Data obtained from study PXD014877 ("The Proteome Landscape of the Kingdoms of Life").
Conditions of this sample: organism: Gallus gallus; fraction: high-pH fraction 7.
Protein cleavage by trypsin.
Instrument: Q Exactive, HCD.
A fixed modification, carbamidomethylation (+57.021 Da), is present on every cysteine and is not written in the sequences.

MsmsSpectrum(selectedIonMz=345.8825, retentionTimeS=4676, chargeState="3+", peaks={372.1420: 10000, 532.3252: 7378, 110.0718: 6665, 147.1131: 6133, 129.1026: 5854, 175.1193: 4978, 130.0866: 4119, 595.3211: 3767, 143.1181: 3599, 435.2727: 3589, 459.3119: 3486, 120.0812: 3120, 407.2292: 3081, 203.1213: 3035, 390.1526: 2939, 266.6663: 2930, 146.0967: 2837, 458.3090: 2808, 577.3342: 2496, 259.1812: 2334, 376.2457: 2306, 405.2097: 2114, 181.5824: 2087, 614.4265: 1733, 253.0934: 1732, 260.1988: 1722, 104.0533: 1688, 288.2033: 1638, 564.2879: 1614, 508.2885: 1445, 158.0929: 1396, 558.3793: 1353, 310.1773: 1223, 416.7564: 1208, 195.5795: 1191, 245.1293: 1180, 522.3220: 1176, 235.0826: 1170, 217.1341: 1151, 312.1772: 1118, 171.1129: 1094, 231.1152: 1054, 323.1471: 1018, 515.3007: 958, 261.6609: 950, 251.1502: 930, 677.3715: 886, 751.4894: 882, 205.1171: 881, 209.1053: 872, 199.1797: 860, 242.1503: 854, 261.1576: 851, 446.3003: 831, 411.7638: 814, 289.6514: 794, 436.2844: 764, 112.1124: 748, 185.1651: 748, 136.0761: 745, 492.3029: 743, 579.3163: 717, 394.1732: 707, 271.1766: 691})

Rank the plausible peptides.
VNAHLQILK - near certain, 99%

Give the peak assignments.
H immonium	110.07
y1-H2O	129.10
y1-NH3	130.09
y1	147.11
y2	260.20
y6^2	376.25
y7^2	411.76
y5	614.43
y6	751.49